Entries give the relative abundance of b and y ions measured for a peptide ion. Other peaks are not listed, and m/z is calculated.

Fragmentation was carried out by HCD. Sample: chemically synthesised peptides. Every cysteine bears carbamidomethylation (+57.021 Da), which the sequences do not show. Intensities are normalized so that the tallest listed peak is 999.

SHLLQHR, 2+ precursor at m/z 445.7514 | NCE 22
175.119 110 y1+
225.098 879 b2+
312.178 100 y2+
338.182 380 b3+
402.235 230 y6++
440.236 200 y3+
451.266 100 b4+
553.320 549 y4+
579.325 60 b5+
666.405 999 y5+
716.384 60 b6+

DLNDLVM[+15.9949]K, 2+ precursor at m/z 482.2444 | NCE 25
147.113 80 y1+
229.118 340 b2+
294.148 150 y2+
343.161 60 b3+
368.189 70 y6++
393.217 130 y3+
424.731 50 y7++
458.188 60 b4+
506.301 110 y4+
571.272 30 b5+
621.328 240 y5+
670.341 10 b6+
735.371 999 y6+
817.376 10 b7+

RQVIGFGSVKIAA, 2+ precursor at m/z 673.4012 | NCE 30
161.092 30 y2+
274.176 40 y3+
351.208 20 b6++
384.235 40 b3+
402.271 100 y4+
423.235 20 b8++
497.319 90 b4+
536.817 60 b10++
554.341 40 b5+
593.359 999 b11++
628.877 430 b12++
701.409 70 b6+
758.431 50 b7+
845.463 200 b8+
849.483 10 y9+
944.531 829 b9+
962.567 60 y10+
1072.626 200 b10+

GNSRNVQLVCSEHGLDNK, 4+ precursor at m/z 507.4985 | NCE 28
147.113 80 y1+
172.072 130 b2+
259.104 10 b3+
261.156 569 y2+
314.662 180 b6++
342.177 40 y6++
353.822 20 y9+++
376.183 70 y3+
378.691 120 b7++
386.845 90 y10+++
406.698 10 y7++
415.205 40 b4+
424.540 20 y11+++
435.233 70 b8++
450.215 80 y8++
467.226 10 y12+++
489.267 40 y4+
500.249 20 y13+++
529.248 250 b5+
530.230 999 y9++
546.288 220 y5+
579.764 839 y10++
590.297 50 y15+++
608.299 10 b11++
619.307 480 y16+++
628.316 350 b6+
636.306 919 y11++
683.347 150 y6+
700.335 130 y12++
756.375 260 b7+
812.390 60 y7+
869.459 100 b8+
899.422 220 y8+
1059.452 230 y9+
1158.521 50 y10+

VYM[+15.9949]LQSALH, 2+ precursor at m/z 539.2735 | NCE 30
156.077 579 y1+
214.119 170 y4++
263.139 480 b2+
269.161 230 y2+
340.198 150 y3+
408.208 330 y7++
410.174 440 b3+
427.230 509 y4+
489.739 649 y8++
555.289 400 y5+
668.373 999 y6+
815.408 949 y7+
978.471 150 y8+

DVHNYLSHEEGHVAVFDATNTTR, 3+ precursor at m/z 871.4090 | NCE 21
709.808 666 b12++
759.342 999 b13++
794.861 666 b14++
844.395 666 b15++
925.437 666 y8+
1095.543 666 y10+

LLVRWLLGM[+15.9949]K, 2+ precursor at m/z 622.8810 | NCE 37
147.113 999 y1+
227.175 390 b2+
294.148 120 y2+
351.170 230 y3+
464.254 80 y4+
482.345 250 b4+
668.424 250 b5+
781.508 589 b6+
894.592 559 b7+
951.614 829 b8+

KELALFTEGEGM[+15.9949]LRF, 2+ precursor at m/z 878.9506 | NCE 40
166.086 238 y1+
258.145 999 b2+
322.187 238 y2+
371.229 761 b3+
435.271 476 y3+
442.266 666 b4+
555.350 238 b5+
639.328 143 y5+
702.419 95 b6+
750.382 143 y13++
825.392 238 y7+
954.435 95 y8+
1055.483 238 y9+
1175.594 190 b11+
1202.551 143 y10+
1315.635 95 y11+

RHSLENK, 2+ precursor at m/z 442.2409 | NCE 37
147.113 789 y1+
247.645 30 b4++
261.156 460 y2+
294.167 250 b2+
312.167 200 b5++
381.199 490 b3+
494.283 480 b4+
623.326 999 b5+
737.369 410 b6+

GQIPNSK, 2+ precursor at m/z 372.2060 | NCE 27
147.113 50 y1+
186.087 749 b2+
223.124 40 y4++
234.145 110 y2+
299.171 30 b3+
348.188 90 y3+
445.241 999 y4+
558.325 430 y5+

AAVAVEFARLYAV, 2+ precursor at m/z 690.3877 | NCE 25
118.086 90 y1+
143.081 90 b2+
189.123 460 y2+
242.150 699 b3+
313.187 889 b4+
352.187 120 y3+
412.255 370 b5+
458.256 569 b9++
514.798 110 b10++
541.298 160 b6+
596.330 180 b11++
621.372 240 y5+
631.848 80 b12++
688.366 70 b7+
692.409 320 y6+
839.477 490 y7+
915.505 280 b9+
968.520 999 y8+
1028.589 679 b10+
1067.588 500 y9+
1138.625 480 y10+
1191.652 410 b11+

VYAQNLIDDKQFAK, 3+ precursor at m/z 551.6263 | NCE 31
147.113 140 y1+
218.150 120 y2+
263.139 320 b2+
334.176 40 b3+
365.218 130 y3+
368.703 60 y6++
426.217 40 y7++
462.235 30 b4+
482.759 60 y8++
493.277 110 y4+
539.301 50 y9++
576.278 40 b5+
596.322 230 y10++
621.372 170 y5+
660.351 180 y11++
689.362 30 b6+
695.870 999 y12++
736.399 190 y6+
777.402 460 y13++
851.426 599 y7+
964.510 569 y8+
1077.594 180 y9+
1191.637 300 y10+

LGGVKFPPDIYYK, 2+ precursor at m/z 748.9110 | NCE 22
147.113 190 y1+
228.134 90 b3+
310.176 300 y2+
327.203 310 b4+
455.298 240 b5+
473.239 140 y3+
512.795 120 b10++
585.813 210 y9++
586.324 629 y4+
594.327 150 b11++
602.366 779 b6+
663.858 100 y11++
675.858 60 b12++
692.369 170 y12++
699.419 60 b7+
798.403 60 y6+
895.456 999 y7+
911.499 360 b9+
1024.583 240 b10+
1042.524 579 y8+
1170.619 190 y9+
1187.646 270 b11+
1350.709 140 b12+